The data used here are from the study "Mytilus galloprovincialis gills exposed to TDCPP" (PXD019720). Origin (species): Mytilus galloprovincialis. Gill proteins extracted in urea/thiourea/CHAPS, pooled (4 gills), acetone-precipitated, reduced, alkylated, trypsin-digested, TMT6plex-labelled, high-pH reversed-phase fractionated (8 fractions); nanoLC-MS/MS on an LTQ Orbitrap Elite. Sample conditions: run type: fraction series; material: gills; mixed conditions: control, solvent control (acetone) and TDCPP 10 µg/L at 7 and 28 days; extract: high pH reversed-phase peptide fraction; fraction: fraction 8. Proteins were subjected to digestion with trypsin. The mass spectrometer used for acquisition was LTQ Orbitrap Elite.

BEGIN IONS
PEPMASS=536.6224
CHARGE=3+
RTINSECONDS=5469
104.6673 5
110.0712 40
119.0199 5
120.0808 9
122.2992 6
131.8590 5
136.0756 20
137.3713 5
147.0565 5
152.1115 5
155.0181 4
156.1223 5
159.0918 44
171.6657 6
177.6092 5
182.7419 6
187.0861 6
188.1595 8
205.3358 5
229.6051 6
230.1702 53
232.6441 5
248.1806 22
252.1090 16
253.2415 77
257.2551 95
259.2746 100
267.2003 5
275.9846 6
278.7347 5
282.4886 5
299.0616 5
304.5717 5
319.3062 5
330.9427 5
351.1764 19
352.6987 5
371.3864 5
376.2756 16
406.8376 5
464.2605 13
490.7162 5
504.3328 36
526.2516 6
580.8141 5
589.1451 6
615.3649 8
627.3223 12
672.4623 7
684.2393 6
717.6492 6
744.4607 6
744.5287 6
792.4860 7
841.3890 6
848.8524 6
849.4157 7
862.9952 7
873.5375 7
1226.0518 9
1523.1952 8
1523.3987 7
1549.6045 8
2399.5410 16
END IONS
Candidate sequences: {"NHVIYYWQGAK[TMT6plex]": 0.99}
Modified residues: a TMT 6/10/11-plex tag on K11; Mass error: -0.3 ppm; Matched intensity: 32%; Cleavages seen: 6 of 10; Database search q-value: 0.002; Order taken from the database: N1-H2, Y6-Q8, G9-A10
Ions assigned: immonium H 110.0712, immonium Y 136.0756, immonium W 159.0918, cleaved tag 230.1702, b2 252.1090, b3 351.1764, y1 376.2756, b4 464.2605, y3 504.3328, y4-NH3 615.3649, b5 627.3223